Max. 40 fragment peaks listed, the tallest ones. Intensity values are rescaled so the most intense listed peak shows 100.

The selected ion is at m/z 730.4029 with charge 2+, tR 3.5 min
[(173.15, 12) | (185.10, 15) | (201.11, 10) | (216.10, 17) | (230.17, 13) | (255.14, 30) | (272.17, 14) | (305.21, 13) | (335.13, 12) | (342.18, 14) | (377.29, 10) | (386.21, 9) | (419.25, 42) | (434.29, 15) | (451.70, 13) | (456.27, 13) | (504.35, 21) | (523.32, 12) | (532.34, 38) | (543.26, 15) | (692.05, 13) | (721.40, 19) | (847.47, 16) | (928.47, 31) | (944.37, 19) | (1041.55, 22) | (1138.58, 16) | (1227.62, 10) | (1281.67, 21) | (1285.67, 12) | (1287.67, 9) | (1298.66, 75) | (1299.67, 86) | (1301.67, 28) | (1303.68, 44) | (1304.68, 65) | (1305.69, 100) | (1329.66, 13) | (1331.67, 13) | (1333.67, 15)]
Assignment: [TMTpro]-NIPMSQVNPR
Posterior probability: 0.99
Not ruled out: none in contention
Modifications: a TMTpro tag on the N-terminus
Chemical formula: C56[13C]7H107N17[15N]2O18S
Theoretical neutral mass: 1458.7938 Da
Bond coverage: 6 of 9
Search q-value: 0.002
Taxon: Homo sapiens
Observed mass: 1458.791 Da
Termini: one end was not made by the enzyme
Peak labels: 255.14 = y2-17; 272.17 = y2; 305.21 = tag ion; 342.18 = int IPM; 386.21 = y3; 419.25 = b1; 504.35 = a2; 532.34 = b2; 543.26 = int PMSQV; 721.40 = p-18^2; 847.47 = b5; 928.47 = y8; 1041.55 = y9; 1285.67 = b9

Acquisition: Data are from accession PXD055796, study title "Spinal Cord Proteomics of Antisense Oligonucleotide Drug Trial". In terms of species, the sample is from Homo sapiens. Conditions of this sample: run type: fraction series; material: spinal cord tissue; extract: high-pH reversed-phase peptide fraction; fraction: 87. Proteins were digested with trypsin. The spectra come from Orbitrap Astral, and fragmentation was by HCD.